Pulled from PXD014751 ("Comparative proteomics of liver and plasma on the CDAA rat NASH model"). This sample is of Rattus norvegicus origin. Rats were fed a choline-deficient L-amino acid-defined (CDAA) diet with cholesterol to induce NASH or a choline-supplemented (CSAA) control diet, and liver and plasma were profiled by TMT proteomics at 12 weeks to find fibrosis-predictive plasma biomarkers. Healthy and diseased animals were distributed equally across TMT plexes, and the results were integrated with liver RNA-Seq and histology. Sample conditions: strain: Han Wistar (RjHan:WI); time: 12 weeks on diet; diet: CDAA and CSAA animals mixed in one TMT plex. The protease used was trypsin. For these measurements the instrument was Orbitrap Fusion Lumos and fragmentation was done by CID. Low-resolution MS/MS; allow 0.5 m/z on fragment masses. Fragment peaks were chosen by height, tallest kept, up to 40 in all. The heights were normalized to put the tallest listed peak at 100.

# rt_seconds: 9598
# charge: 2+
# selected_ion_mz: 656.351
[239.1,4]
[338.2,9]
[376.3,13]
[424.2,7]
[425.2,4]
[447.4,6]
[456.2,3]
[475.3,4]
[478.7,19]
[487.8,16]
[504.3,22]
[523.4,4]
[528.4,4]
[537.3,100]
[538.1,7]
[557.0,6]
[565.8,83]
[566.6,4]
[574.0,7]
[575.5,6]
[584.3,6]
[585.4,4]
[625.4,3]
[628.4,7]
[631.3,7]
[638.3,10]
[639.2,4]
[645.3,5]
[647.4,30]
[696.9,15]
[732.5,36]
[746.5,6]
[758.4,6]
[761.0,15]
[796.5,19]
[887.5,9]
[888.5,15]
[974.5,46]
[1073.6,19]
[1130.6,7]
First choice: (tmt)-ILQSSSEVGY
ID confidence: 0.99
Peak assignments:
| m/z | ion |
|---|---|
| 239.1 | y2 |
| 338.2 | y3 |
| 456.2 | b2 |
| 584.3 | b3 |
| 647.4 | p-H2O++ |
| 758.4 | b5 |
| 974.5 | b7 |
| 1073.6 | b8 |
| 1130.6 | b9 |